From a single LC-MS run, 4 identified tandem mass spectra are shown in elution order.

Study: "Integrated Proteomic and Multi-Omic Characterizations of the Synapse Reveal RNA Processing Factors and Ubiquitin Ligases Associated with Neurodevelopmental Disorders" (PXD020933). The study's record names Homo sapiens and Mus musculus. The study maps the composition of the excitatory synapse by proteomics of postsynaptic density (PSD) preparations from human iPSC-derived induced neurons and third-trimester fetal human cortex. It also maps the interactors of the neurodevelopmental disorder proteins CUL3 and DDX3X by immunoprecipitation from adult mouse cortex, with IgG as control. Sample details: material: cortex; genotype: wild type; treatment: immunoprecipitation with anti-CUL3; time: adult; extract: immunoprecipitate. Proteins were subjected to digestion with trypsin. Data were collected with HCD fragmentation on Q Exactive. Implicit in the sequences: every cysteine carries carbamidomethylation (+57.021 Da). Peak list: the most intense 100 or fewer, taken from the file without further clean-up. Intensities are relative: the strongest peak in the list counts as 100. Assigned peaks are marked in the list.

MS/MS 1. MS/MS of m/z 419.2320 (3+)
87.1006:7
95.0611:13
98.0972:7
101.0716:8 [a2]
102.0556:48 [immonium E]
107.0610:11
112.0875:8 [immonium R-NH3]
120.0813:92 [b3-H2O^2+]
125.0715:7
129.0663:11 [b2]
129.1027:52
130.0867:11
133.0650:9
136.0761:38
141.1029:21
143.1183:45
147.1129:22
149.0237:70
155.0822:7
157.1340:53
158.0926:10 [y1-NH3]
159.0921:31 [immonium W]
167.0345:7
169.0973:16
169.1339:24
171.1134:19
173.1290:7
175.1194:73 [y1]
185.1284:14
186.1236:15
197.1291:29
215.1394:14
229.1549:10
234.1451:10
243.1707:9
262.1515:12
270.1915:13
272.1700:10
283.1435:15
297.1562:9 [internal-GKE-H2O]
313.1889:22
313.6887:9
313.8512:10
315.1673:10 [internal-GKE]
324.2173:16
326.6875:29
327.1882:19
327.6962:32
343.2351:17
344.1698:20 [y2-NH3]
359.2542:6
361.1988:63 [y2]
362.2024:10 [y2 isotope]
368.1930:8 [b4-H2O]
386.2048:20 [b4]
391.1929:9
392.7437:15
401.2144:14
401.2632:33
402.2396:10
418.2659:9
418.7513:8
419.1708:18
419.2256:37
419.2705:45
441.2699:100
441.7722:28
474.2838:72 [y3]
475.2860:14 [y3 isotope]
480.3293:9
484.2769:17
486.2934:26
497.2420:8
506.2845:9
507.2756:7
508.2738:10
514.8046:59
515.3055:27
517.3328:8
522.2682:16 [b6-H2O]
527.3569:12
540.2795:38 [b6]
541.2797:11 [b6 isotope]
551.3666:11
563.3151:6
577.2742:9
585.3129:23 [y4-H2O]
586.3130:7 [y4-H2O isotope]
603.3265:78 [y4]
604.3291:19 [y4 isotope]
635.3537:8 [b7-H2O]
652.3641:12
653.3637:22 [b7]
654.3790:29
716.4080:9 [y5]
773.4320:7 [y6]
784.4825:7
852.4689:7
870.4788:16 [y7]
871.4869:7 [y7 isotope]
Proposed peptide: AGKEPGLQ(deam)IWR
ID confidence: confident, 99%

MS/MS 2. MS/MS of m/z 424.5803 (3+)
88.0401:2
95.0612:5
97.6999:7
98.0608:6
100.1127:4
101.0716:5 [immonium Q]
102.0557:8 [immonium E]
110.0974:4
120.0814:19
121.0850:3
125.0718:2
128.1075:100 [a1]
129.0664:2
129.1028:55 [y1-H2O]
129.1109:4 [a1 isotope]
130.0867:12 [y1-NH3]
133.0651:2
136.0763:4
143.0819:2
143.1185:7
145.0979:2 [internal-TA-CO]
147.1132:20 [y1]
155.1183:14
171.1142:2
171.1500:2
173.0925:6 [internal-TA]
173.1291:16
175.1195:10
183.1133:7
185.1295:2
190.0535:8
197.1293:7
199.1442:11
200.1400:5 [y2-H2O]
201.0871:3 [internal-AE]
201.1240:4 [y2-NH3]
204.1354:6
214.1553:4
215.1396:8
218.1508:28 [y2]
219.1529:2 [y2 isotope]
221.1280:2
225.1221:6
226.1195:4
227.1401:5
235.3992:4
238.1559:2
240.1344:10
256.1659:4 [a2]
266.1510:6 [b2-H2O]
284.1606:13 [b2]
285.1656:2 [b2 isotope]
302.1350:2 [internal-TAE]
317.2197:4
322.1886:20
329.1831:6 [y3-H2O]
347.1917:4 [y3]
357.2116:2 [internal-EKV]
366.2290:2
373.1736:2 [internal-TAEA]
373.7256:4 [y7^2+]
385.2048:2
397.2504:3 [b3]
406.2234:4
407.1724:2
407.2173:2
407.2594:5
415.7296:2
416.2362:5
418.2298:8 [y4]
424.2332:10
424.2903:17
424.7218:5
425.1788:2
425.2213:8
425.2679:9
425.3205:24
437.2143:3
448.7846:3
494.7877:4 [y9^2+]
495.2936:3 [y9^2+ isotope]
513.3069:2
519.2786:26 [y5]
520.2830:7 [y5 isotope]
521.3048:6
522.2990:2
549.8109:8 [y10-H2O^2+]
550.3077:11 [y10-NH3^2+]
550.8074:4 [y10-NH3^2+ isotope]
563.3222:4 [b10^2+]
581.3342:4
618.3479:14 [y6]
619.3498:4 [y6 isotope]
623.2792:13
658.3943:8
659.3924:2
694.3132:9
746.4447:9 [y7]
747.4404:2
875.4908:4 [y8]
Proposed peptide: (ac)-LQLEKVTAEAK
ID confidence: fairly confident, 85%
Runners-up: anything else (doubtful, 15%)

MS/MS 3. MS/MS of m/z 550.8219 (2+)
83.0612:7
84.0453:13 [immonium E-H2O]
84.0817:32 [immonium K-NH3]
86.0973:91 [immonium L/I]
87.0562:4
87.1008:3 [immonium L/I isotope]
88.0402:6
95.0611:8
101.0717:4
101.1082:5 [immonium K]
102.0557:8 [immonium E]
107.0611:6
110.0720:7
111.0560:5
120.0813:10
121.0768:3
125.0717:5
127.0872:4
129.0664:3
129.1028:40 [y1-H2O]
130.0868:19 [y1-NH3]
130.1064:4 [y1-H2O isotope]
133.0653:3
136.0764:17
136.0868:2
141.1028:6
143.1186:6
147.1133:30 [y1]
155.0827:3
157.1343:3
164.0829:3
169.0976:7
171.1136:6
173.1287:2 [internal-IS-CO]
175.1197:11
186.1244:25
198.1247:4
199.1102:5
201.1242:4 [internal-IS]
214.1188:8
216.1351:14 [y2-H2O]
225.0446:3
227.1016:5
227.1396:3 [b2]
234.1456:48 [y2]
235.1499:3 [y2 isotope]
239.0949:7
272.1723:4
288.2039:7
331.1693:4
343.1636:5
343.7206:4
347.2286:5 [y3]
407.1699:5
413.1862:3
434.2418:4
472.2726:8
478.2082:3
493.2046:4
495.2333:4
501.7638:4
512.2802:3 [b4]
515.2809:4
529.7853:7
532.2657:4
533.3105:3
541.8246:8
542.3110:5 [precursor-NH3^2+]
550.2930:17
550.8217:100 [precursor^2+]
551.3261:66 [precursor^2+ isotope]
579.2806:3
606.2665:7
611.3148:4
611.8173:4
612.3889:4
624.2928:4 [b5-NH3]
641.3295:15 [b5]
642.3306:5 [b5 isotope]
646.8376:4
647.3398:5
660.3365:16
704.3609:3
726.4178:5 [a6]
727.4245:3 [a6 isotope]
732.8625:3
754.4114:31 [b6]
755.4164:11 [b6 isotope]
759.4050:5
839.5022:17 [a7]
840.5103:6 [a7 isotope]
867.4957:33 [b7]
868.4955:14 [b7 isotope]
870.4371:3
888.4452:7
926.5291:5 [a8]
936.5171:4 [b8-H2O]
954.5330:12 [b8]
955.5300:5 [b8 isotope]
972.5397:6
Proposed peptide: (fo)-VVERELISK
ID confidence: fairly confident, 85%
Runners-up: anything else (doubtful, 15%)

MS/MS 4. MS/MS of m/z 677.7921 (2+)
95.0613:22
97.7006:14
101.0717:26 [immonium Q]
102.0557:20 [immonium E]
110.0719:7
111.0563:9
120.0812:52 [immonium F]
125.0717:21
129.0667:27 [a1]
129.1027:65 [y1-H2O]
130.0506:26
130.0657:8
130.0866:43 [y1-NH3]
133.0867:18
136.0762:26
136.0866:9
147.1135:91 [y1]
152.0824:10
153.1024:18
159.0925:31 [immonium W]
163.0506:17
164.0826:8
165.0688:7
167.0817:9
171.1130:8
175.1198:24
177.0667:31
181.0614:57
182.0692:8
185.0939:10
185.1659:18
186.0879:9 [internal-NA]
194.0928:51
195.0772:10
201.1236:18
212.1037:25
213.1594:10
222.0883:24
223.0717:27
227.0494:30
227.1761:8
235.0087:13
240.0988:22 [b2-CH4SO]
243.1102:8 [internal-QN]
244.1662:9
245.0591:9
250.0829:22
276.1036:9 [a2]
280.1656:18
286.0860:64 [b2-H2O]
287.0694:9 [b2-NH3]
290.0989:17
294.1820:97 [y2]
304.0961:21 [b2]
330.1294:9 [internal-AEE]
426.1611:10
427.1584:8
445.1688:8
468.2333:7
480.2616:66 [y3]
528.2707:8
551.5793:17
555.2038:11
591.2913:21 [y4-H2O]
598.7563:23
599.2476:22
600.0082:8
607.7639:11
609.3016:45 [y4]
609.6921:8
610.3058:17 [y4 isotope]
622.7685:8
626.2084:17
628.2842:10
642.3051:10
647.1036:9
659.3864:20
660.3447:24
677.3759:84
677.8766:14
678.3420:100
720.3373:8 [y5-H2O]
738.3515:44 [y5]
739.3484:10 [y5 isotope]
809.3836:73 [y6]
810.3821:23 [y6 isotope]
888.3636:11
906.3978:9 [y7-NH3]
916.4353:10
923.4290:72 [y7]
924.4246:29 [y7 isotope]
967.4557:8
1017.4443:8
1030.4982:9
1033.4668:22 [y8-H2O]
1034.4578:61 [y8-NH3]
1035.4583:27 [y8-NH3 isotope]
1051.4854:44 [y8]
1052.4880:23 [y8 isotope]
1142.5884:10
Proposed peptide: (ac)-NM(ox)QNAEEWFK
ID confidence: fairly confident, 90%